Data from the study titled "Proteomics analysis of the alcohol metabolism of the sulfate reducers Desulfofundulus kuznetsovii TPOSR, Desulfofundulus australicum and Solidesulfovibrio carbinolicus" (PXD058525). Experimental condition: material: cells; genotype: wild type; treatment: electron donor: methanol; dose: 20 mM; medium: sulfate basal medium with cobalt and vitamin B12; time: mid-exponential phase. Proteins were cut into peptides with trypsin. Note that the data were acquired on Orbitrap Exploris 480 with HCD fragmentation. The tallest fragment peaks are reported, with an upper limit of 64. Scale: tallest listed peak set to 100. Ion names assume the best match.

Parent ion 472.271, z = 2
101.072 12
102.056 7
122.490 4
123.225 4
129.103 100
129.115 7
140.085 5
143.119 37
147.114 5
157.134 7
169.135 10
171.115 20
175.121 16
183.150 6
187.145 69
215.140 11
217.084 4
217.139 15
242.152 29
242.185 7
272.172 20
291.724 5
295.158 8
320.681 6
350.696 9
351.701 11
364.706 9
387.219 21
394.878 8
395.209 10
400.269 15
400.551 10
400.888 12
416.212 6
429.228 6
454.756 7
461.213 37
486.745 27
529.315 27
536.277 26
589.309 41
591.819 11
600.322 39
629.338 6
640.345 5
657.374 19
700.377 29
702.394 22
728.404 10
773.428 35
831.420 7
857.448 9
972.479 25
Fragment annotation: immonium R at 129.115, a2 at 143.119, b2 at 171.115, y1 at 175.121, b3 at 242.152, y5++ at 295.158, y6++ at 351.701, y7++ at 387.219, y4 at 461.213, y5 at 589.309, y6 at 702.394, y7 at 773.428
Putative peptide: GIALKGNDR
Probability correct: 98%
PTMs: none
Molecular formula: C39H70N14O13
Theoretical neutral mass: 942.5247 Da
Share of listed intensity explained: 31%
Bond coverage: 5 of 8
Precursor neutral mass: 942.527 Da
Stretches of unproven order: G1-I2, G6-D8